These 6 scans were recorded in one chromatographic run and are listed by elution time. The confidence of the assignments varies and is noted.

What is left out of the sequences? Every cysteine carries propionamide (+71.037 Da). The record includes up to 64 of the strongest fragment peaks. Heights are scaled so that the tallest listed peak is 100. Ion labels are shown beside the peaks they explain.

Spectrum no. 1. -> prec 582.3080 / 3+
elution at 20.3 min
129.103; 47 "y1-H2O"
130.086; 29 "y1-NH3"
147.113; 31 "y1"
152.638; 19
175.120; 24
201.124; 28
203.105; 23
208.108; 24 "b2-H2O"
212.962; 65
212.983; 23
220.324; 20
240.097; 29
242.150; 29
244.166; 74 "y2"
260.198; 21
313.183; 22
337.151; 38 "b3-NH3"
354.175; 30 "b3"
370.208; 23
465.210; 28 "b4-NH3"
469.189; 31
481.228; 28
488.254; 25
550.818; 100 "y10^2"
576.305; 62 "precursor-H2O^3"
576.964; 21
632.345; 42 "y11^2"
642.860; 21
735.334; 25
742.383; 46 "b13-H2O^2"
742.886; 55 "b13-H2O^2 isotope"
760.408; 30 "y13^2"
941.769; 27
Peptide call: QPQQYPSRPPPPQPK 90%

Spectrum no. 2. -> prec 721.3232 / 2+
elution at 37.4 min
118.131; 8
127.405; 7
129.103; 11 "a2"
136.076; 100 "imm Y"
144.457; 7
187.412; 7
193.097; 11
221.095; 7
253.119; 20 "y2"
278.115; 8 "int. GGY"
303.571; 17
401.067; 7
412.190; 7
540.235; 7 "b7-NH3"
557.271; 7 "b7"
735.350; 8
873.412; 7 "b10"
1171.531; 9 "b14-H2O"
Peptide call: GVGSNAATSQMAGGYA 60%; alternatively anything else 40%

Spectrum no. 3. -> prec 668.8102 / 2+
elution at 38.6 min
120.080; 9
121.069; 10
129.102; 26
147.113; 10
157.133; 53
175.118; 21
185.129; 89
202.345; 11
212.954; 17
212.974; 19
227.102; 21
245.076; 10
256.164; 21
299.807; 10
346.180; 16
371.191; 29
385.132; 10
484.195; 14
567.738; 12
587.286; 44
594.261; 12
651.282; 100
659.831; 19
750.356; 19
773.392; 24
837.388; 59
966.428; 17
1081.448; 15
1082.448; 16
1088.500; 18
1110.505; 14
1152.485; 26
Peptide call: none found

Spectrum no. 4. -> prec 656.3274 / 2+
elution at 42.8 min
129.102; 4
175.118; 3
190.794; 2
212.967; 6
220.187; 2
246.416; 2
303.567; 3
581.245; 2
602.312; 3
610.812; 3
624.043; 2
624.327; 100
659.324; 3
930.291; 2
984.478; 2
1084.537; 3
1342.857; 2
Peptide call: not identified

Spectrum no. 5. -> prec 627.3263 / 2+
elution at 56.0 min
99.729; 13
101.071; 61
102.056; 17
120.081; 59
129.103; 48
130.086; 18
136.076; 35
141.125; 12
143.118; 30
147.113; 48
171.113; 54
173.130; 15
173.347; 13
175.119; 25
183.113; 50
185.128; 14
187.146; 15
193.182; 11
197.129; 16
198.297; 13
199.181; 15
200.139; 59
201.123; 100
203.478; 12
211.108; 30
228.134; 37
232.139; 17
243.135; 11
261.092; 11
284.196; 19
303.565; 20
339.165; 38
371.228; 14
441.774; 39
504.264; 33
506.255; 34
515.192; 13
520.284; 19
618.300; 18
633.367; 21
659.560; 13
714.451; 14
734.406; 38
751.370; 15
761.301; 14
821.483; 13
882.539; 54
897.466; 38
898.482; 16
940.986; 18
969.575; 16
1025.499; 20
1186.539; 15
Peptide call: not identified

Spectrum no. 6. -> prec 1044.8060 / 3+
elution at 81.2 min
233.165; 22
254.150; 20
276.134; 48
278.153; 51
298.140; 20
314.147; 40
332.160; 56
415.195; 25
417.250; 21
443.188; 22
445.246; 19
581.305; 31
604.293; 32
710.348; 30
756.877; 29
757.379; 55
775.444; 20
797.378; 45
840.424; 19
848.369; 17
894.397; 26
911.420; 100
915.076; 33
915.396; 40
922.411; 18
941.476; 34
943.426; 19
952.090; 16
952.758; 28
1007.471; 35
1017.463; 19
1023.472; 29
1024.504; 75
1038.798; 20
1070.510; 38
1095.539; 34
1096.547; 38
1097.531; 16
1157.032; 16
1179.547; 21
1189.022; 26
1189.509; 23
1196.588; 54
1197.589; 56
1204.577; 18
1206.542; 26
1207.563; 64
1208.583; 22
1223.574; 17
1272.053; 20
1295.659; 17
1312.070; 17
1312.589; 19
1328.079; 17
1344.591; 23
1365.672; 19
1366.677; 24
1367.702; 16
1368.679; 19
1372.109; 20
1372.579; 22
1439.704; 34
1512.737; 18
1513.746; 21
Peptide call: unassigned

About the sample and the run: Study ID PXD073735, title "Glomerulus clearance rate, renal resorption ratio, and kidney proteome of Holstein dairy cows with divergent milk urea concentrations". Sample origin: Bos taurus. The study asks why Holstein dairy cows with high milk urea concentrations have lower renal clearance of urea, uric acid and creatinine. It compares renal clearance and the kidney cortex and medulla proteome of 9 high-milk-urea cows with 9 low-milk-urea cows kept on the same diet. Sample details: strain: German Holstein; material: kidney cortex and medulla; medium: total mixed ration, 15% crude protein. Protease used: trypsin. The mass spectrometer was Q Exactive HF.